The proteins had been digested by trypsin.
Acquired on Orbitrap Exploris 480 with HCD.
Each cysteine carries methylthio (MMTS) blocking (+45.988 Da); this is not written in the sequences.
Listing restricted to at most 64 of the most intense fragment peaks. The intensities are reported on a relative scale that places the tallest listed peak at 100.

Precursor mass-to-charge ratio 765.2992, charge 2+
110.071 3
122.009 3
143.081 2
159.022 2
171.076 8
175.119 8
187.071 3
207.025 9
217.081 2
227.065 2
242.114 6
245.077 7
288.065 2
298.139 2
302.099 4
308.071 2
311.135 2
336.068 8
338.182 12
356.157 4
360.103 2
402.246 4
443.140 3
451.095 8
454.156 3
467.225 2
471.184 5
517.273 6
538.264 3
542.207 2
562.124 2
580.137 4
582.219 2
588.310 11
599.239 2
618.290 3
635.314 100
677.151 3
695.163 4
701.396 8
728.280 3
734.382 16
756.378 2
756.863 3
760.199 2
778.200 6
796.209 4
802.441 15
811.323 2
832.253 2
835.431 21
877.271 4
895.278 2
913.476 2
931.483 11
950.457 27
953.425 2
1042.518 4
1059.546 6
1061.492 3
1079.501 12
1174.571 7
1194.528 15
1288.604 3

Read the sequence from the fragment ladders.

Precursor m/z = 765.2992, charge = 2+, neutral mass = 1528.584 Da.

y series, read from the C-terminus, beginning at water plus a proton (19.018):
y1 175.119: +156.101 = R
y2 338.182: +163.063 = Y
y3 467.225: +129.043 = E
y4 538.264: +71.039 = A
y5 635.314: +97.050 = P
y6 734.382: +99.068 = V
y7 835.431: +101.049 = T
y8 950.457: +115.026 = D
y9 1079.501: +129.044 = E
y10 1194.528: +115.027 = D
Step from the last y ion to MH+: 335.06 = a mass that would fit C(+45.99) + W

b series read N-terminus first; origin at a proton (1.007):
b2 207.025: +206.018 = a mass that would fit C(+45.99) + G
b3 336.068: +129.043 = E
b4 451.095: +115.027 = D
b5 580.137: +129.042 = E
b6 695.163: +115.026 = D
b7 796.209: +101.046 = T
b8 895.278: +99.069 = V

The steps fix [206.018]EDEDTVPAEYR, where a mass stands for residues that they leave open.

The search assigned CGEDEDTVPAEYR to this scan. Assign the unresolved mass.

206.018 Da is C[Methylthio]G, whose residues add up to 206.018.
Calculated mass 1528.581 Da; observed 1528.584 Da.

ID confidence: almost certain, 99%
Fragment assignments:
122.01  a1
175.12  y1
187.07  int(GE)
207.03  b2
217.08  int(DT)
227.07  int(ED-H2O)
245.08  int(ED)
298.14  int(PAE)
302.10  int(GED)
308.07  a3
336.07  b3
338.18  y2
360.10  int(DED)
451.10  b4
467.23  y3
538.26  y4
562.12  b5-H2O
580.14  b5
618.29  y5-NH3
635.31  y5
677.15  b6-H2O
695.16  b6
734.38  y6
778.20  b7-H2O
796.21  b7
835.43  y7
877.27  b8-H2O
895.28  b8
950.46  y8
1061.49  y9-H2O
1079.50  y9
1194.53  y10